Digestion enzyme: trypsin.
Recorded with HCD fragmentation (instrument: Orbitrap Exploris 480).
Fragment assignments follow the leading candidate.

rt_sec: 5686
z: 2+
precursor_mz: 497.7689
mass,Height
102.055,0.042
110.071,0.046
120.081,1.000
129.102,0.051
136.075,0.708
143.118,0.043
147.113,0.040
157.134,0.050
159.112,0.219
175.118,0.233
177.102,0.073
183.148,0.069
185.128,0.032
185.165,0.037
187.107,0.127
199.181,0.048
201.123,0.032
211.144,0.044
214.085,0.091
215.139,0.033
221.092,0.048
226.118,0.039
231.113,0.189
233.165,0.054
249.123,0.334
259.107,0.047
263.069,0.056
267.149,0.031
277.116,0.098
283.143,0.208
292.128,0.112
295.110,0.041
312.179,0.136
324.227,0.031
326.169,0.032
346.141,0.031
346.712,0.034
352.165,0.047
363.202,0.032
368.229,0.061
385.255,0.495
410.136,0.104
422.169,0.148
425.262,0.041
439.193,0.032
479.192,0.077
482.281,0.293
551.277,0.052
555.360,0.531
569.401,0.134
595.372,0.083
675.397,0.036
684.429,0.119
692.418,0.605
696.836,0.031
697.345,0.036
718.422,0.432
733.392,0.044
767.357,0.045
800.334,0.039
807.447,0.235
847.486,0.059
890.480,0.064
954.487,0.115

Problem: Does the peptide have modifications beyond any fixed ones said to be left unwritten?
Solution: No.

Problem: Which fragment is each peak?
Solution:
175.12 → y(1)
385.26 → y(3)
555.36 → y(5)
718.42 → y(6)
277.12 → b(2)
368.23 → y(3)-NH3
259.11 → b(2)-H2O
422.17 → b(3)-H2O
479.19 → b(4)-H2O
102.06 → a(1)
249.12 → a(2)
183.15 → internal LP-CO
211.14 → internal LP
221.09 → internal YG
324.23 → internal LPL
120.08 → imm F
136.08 → imm Y

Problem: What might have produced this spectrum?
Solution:
#1 EFYGLPLR (strong)
Probable second peptide in the scan: VSGFFM[+15.9949]DPLGIHR (3+), giving b(2) 187.11, y(2) 312.18, y(3) 425.26, y(4) 482.28, y(6) 692.42, y(7) 807.45